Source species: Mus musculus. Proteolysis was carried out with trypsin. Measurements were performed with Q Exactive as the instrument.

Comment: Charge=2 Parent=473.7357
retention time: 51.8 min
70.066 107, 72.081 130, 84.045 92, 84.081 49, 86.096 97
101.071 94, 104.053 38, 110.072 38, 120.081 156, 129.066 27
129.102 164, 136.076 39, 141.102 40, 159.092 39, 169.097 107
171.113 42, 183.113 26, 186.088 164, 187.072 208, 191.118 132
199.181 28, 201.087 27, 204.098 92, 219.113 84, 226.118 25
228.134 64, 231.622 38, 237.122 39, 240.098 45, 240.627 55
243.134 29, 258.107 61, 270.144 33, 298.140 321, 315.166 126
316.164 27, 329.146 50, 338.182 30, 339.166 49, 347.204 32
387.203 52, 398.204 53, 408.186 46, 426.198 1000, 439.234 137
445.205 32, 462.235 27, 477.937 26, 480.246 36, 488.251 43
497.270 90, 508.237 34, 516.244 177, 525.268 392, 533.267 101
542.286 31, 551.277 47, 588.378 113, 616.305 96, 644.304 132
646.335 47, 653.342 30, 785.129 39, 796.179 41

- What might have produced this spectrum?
  FAPAEQVQG - secure, 99%

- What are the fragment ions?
  y2 204.098; b2 219.113; b3 316.164; b4 387.203; b5 516.244; b6 644.304; y2-H2O 186.088; y2-NH3 187.072; a2 191.118; a5 488.251; a6 616.305; int PAE 298.140; int AEQ 329.146; int PAEQ 426.198; int PAEQV 525.268; immonium P 70.066; immonium V 72.081; immonium E-H2O 84.045; immonium Q 101.071; immonium F 120.081